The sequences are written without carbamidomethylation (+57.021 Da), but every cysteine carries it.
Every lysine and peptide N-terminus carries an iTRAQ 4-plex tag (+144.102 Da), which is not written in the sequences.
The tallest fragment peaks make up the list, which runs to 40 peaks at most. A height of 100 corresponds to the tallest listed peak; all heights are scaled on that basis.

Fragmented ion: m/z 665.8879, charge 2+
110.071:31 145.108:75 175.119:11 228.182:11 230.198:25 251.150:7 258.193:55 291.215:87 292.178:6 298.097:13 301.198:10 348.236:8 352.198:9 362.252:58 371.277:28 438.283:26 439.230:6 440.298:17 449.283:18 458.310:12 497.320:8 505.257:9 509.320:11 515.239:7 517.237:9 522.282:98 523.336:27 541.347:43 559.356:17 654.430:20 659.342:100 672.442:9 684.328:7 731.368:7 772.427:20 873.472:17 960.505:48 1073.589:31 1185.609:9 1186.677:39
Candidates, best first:
* LISTIHCAK | secure
Intensity explained: 80%
Backbone bonds with an ion: 8 of 8
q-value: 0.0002
Taxon: Mus musculus
Matched peaks:
- 110.071: imm. H
- 145.108: intact tag
- 230.198: a1
- 251.150: internal IH
- 258.193: b1
- 291.215: y1
- 298.097: internal HC
- 352.198: internal TIH
- 362.252: y2
- 371.277: b2
- 439.230: internal STIH
- 440.298: b3-H2O
- 458.310: b3
- 505.257: y3-NH3
- 522.282: y3
- 541.347: b4-H2O
- 559.356: b4
- 654.430: b5-H2O
- 659.342: y4
- 672.442: b5
- 772.427: y5
- 873.472: y6
- 960.505: y7
- 1073.589: y8

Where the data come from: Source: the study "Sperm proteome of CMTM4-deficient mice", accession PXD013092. Sample origin: Mus musculus. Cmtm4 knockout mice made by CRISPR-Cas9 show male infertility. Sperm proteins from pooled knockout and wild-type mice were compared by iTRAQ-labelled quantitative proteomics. The sample: material: sperm; itraq mix: Cmtm4 knockout and wild type. Peptides were produced with trypsin as the protease. The spectra were recorded on Q Exactive.